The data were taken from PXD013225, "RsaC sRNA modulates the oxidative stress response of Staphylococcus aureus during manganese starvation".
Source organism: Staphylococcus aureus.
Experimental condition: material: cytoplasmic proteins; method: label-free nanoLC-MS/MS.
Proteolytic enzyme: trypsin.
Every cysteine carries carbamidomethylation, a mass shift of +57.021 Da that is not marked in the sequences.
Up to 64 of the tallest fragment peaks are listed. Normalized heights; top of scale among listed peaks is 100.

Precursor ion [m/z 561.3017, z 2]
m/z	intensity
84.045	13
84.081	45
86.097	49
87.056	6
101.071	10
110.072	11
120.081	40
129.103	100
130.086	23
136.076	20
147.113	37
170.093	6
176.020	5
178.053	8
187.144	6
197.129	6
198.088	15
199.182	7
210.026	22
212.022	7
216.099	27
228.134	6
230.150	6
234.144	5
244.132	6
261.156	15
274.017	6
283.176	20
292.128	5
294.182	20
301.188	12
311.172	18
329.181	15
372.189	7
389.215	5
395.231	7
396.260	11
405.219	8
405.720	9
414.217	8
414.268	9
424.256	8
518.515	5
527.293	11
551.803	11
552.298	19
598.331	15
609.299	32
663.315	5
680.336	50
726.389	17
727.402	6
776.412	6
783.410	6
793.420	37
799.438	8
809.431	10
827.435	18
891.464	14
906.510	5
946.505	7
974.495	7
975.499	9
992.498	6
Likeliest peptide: GGTLLAGYQNK (prob. 99%)
Mods: none; Elemental formula: C49H80N14O16; Mass error: +1.0 ppm; Matched intensity: 61%
Peak annotations:
147.113  y1 +K
261.156  y2 +N
389.215  y3 +Q
609.299  y5 +GY
680.336  y6 +A
793.420  y7 +L
906.510  y8 +L
216.099  b3 +GGT
329.181  b4 +L
975.499  b10
129.103  y1-H2O
130.086  y1-NH3
244.132  y2-NH3
372.189  y3-NH3
663.315  y6-NH3
198.088  b3-H2O
311.172  b4-H2O
424.256  b5-H2O
87.056  a2
301.188  a4
552.298  prec-H2O²⁺
292.128  int. YQ
84.045  immonium Q-NH3
84.081  immonium K-NH3
86.097  immonium L/I
101.071  immonium Q
136.076  immonium Y